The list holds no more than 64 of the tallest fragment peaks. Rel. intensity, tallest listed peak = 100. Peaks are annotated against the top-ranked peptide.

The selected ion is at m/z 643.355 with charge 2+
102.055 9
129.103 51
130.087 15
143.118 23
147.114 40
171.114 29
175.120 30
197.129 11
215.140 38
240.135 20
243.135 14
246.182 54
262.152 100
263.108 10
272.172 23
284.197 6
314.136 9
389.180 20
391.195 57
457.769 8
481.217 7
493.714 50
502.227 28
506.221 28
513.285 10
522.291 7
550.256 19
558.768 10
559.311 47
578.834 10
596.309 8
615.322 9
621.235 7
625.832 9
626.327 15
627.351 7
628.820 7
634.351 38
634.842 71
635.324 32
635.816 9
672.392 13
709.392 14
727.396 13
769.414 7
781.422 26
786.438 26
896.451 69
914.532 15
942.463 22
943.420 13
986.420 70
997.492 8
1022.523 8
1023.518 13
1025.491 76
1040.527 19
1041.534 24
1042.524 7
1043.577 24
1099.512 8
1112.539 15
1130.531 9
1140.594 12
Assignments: 147.114: y1 +K | 246.182: y2 +V | 559.311: y5 +PTD | 672.392: y6 +L | 786.438: y7 +N | 914.532: y8 +K | 457.769: y8(2+) | 1043.577: y9 +E | 522.291: y9(2+) | 578.834: y10(2+) +I | 243.135: b2 +EI | 727.396: b6 | 1040.527: b9 +PTD | 129.103: y1-H2O | 130.087: y1-NH3 | 769.414: y7-NH3 | 513.285: y9-H2O(2+) | 596.309: b5-H2O | 709.392: b6-H2O | 1022.523: b9-H2O | 102.055: a1 | 215.140: a2 | 634.351: parent-H2O(2+) | 634.842: parent-NH3(2+) | 314.136: internal PTD | 1041.534: b9 iso1
Proposed sequence: EIEKNLPTDVK (secure)
Modifications: none
Calculated mass: 1284.6925 Da
Protein: Hydrophobic/amphiphilic exporter-1, HAE1 family (SAMN02745219_00720, A0A1M6CQV4)
Position in protein: 308-318
Neutral mass: 1284.695 Da
Likely interfering peptide: GILPERDDESR [z=2] - 171.114: b2 | 175.120: y1 | 262.152: y2 | 284.197: b3 | 391.195: y3 | 506.221: y4 | 781.422: b7 | 896.451: b8 | 1025.491: b9

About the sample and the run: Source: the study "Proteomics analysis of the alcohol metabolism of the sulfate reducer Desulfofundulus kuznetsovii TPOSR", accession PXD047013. In terms of species, the sample is from Desulfofundulus sp. TPOSR. Conditions of this sample: strain: TPOSR (DSM 110707); genome: GCF_011393055.1; material: cells; treatment: lactate (20 mM) as electron donor; time: mid-exponential phase. Protease: trypsin. Acquisition: HCD on Orbitrap Exploris 480.